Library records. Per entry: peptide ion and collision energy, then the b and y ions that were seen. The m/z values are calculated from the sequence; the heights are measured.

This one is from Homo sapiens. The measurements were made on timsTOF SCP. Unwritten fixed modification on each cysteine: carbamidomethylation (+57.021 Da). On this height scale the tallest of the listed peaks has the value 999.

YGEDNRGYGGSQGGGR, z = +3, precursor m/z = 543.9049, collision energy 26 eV
281.14	261	y6(2+)
289.16	316	y3
346.18	999	y4
350.13	383	b3
465.16	422	b4
474.24	466	y5
506.71	644	b9(2+)
526.26	61	y11(2+)
561.27	205	y6
583.28	710	y12(2+)
618.30	233	y7
640.79	816	y13(2+)
675.32	522	y8
705.31	772	y14(2+)
733.82	355	y15(2+)
735.31	427	b6
792.33	100	b7
838.38	233	y9
895.40	416	y10

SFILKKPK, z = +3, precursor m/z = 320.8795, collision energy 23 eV
244.17	999	y2
307.22	773	y5(2+)
372.26	283	y3
500.36	358	y4
613.44	773	y5

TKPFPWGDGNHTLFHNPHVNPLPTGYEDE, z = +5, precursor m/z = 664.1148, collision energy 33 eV
230.15	999	b2
263.09	544	y2
286.17	533	b5(2+)
379.21	866	b6(2+)
392.13	611	y3
474.27	810	b4
555.19	855	y4
571.32	577	b5
612.21	455	y5
619.29	477	b11(2+)
685.81	522	y12(2+)
810.32	611	y7
814.42	899	b7
868.42	533	b15(2+)

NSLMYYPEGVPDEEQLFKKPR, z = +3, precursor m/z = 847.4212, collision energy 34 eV
272.17	508	y2
315.17	817	b3
400.27	315	y3
446.21	999	b4
528.36	265	y4
587.83	226	y9(2+)
609.27	519	b5
645.35	381	y10(2+)
675.43	226	y5
693.87	475	y11(2+)
771.92	270	y13(2+)
772.33	215	b6
788.51	270	y6
869.39	105	b7
884.97	469	y15(2+)
916.57	270	y7
966.50	353	y16(2+)
998.43	55	b8
1048.03	292	y17(2+)
1055.45	149	b9
1113.55	304	y18(2+)
1170.09	425	y19(2+)
1174.66	193	y9
1386.74	55	y11

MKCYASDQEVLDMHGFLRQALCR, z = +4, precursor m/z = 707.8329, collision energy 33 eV
260.14	261	y4(2+)
260.14	416	b2
335.15	155	y2
420.17	849	b3
428.67	516	b7(2+)
448.23	183	y3
492.70	305	b8(2+)
519.27	361	y4
532.30	444	y8(2+)
557.22	383	b9(2+)
560.81	405	y9(2+)
583.24	111	b4
629.34	483	y10(2+)
647.33	583	y5
654.27	372	b5
694.86	655	y11(2+)
720.81	677	b12(2+)
741.31	394	b6
752.37	999	y12(2+)
808.91	305	y13(2+)
856.33	117	b7
858.45	328	y14(2+)
883.37	172	b15(2+)
922.97	422	y15(2+)
1088.03	211	y18(2+)
1113.43	133	b9
1123.54	266	y19(2+)

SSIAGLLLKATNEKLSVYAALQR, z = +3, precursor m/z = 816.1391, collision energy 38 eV
288.16	459	b3
359.19	419	b4
416.21	459	b5
416.26	660	y3
487.30	838	y4
528.33	524	b11(2+)
529.30	999	b6
558.34	942	y5
574.84	443	y10(2+)
585.35	524	b12(2+)
642.38	290	b7
713.92	411	b14(2+)
721.40	548	y6
746.91	387	y13(2+)
755.47	395	b8
770.46	516	b15(2+)
782.43	169	y14(2+)
813.97	427	b16(2+)
820.47	411	y7
846.48	508	y15(2+)
863.51	524	b17(2+)
883.56	451	b9
903.02	612	y16(2+)
907.50	637	y8
959.56	193	y17(2+)
1020.58	306	y9
1044.61	459	y19(2+)
1072.62	475	b21(2+)
1080.13	354	y20(2+)
1148.68	282	y10

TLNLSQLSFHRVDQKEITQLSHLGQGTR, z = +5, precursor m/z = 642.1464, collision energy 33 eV
215.14	279	b2
316.18	941	y6(2+)
329.18	633	b3
333.19	244	y3
384.71	290	y7(2+)
428.23	296	y8(2+)
461.25	134	y4
484.77	999	y9(2+)
518.27	656	y5
529.30	453	b5
571.30	349	b10(2+)
599.32	244	y11(2+)
631.35	679	y6
649.35	447	b11(2+)
655.86	709	y12(2+)
756.40	343	b13(2+)
768.41	482	y7
770.44	168	b7
784.43	110	y14(2+)
820.43	232	b14(2+)
848.46	424	y15(2+)
855.44	110	y8
857.47	308	b8
884.48	378	b15(2+)
949.00	226	b16(2+)
955.51	174	y17(2+)
968.53	418	y9
1176.64	75	b20(2+)

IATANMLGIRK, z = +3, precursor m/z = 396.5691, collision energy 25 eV
303.21	357	y2
416.30	182	y3
451.77	619	y8(2+)
473.32	999	y4
586.40	801	y5
717.44	317	y6
831.49	714	y7
902.52	87	y8

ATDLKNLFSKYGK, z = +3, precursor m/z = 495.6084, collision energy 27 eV
204.13	284	y2
288.12	41	b3
291.67	321	y5(2+)
322.17	394	b6(2+)
365.20	280	y6(2+)
367.20	907	y3
401.20	115	b4
421.74	188	y7(2+)
452.25	472	b8(2+)
495.29	394	y4
529.30	390	b5
542.81	252	y9(2+)
582.32	641	y5
599.35	390	y10(2+)
643.34	408	b6
656.87	783	y11(2+)
707.39	999	y12(2+)
729.39	463	y6
756.43	284	b7
842.48	367	y7
903.49	179	b8
956.52	170	y8

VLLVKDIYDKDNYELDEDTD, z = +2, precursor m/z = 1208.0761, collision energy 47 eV
213.16	999	b2
326.24	745	b3
553.41	708	b5
668.43	472	b6
707.27	926	y6
781.52	944	b7

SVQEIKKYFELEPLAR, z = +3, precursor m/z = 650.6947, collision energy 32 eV
246.16	235	y2
315.17	422	b3
359.24	272	y3
407.25	379	b7(2+)
444.21	160	b4
456.29	662	y4
557.29	160	b5
562.31	465	b9(2+)
585.34	716	y5
626.83	385	b10(2+)
633.35	433	y10(2+)
683.37	460	b11(2+)
697.40	475	y11(2+)
698.42	999	y6
753.94	235	y12(2+)
818.46	353	y13(2+)
827.46	256	y7
882.49	497	y14(2+)
888.48	251	b15(2+)
974.53	427	y8
976.55	123	b8
1265.69	53	y10

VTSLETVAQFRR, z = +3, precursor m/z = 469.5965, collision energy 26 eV
331.22	347	y2
339.20	497	y5(2+)
388.73	379	y6(2+)
439.25	369	y7(2+)
478.29	166	y3
503.78	753	y8(2+)
560.32	507	y9(2+)
603.83	475	y10(2+)
606.35	182	y4
654.36	999	y11(2+)
677.38	118	y5
877.50	246	y7

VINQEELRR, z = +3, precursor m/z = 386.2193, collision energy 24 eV
287.18	582	y4(2+)
415.73	947	y6(2+)
472.75	547	y7(2+)
529.29	999	y8(2+)
573.35	295	y4
702.39	217	y5

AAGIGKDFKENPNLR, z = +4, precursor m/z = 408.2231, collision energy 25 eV
250.15	582	y4(2+)
307.17	723	y5(2+)
380.70	264	b8(2+)
402.25	710	y3
435.74	336	y7(2+)
499.30	855	y4
509.27	289	b10(2+)
509.28	336	y8(2+)
566.29	340	b11(2+)
566.79	310	y9(2+)
613.33	149	b7
613.34	634	y5
630.84	106	y10(2+)
659.35	366	y11(2+)
742.38	999	y6
744.40	191	y13(2+)
870.48	485	y7
1017.54	145	b10
1017.55	38	y8
1132.57	187	y9